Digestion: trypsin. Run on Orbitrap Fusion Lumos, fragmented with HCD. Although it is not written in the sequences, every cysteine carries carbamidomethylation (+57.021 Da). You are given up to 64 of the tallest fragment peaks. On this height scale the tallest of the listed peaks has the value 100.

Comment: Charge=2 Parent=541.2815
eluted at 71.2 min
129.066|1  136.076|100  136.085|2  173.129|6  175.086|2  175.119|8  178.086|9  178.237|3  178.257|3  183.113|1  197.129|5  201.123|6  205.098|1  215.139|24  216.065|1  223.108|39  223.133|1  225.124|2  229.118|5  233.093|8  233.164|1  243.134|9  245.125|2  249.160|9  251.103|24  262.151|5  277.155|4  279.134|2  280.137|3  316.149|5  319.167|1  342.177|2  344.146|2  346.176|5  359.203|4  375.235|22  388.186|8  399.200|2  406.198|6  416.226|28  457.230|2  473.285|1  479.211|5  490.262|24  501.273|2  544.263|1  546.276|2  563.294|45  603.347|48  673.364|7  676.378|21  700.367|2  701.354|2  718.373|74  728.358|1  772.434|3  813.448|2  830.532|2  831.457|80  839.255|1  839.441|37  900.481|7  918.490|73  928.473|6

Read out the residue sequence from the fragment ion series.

Precursor m/z 541.2815, charge 2+, neutral mass 1080.548 Da.

y series | from C-terminus | start H2O + H+ (19.018):
y1 175.119: +156.101 = R
y2 262.151: +87.032 = S
y3 375.235: +113.084 = L/I
y4 490.262: +115.027 = D
y5 603.347: +113.085 = L/I
y6 718.373: +115.026 = D
y7 831.457: +113.084 = L/I
y8 918.490: +87.033 = S
MH+ - last y ion: 163.07 = Y

b series, read from the N-terminus, beginning at a proton (1.007):
b2 251.103: +250.096 = tentatively S + Y, order unknown
b4 479.211: +228.108 = tentatively D + L/I, or E + V, or M + P, order unknown

We match the spectrum to YSLDLDLSR, calculated mass 1080.545 Da. The masses do not tell L from I, so that choice is not read from the ladders.

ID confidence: very strong
Identified fragments:
mz,ion
136.076,Imm-Y
173.129,SL-CO internal
175.119,y1
183.113,SL-H2O internal
201.123,SL internal
223.108,a2
229.118,LD internal
233.093,b2-H2O
245.125,y2-NH3
251.103,b2
262.151,y2
316.149,SLD internal
344.146,DLD internal
346.176,b3-H2O
375.235,y3
457.230,LDLD internal
479.211,b4
490.262,y4
603.347,y5
700.367,y6-H2O
701.354,y6-NH3
718.373,y6
813.448,y7-H2O
831.457,y7
900.481,y8-H2O
918.490,y8
Further peaks fit a co-eluting peptide: EIYLFGPSR (2+), giving b2 243.134, y3 359.203, b3 406.198, y4 416.226, y5 563.294, y6 676.378, y7 839.441